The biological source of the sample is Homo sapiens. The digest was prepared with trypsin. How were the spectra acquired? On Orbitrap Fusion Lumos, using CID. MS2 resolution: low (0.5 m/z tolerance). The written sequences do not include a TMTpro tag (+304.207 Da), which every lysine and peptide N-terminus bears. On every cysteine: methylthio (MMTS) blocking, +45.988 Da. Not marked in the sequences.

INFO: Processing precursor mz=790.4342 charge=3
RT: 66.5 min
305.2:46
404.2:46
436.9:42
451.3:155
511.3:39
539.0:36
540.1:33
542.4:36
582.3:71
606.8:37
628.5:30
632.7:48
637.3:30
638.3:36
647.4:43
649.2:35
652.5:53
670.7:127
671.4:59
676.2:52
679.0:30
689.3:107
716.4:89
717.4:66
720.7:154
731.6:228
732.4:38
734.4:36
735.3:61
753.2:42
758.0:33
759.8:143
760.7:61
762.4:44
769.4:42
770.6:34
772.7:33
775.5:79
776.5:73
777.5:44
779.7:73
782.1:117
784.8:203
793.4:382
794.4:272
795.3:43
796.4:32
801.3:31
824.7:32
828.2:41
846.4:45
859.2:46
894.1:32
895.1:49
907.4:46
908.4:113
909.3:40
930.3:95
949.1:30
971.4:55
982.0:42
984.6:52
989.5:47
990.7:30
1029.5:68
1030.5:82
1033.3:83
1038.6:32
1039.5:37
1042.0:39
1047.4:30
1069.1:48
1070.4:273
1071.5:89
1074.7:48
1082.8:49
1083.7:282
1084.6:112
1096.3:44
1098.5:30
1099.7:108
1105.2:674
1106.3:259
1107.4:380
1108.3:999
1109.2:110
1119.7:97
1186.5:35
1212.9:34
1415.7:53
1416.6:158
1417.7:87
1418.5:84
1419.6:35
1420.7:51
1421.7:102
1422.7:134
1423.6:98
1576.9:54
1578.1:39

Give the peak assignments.
451.3 -> y1 +K | 582.3 -> y2 +M | 793.4 -> y4 +PN | 908.4 -> y5 +D | 720.7 -> y7++ +VK | 989.5 -> y11++ | 801.3 -> b4 | 930.3 -> b5 +E | 1029.5 -> b6 +V | 731.6 -> b7++ +K | 1576.9 -> b8 +D | 511.3 -> a2 | 670.7 -> y6++ or b3 | 909.3 -> y5 iso1

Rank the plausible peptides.
1. SFMMEVKDPNMK - 0.99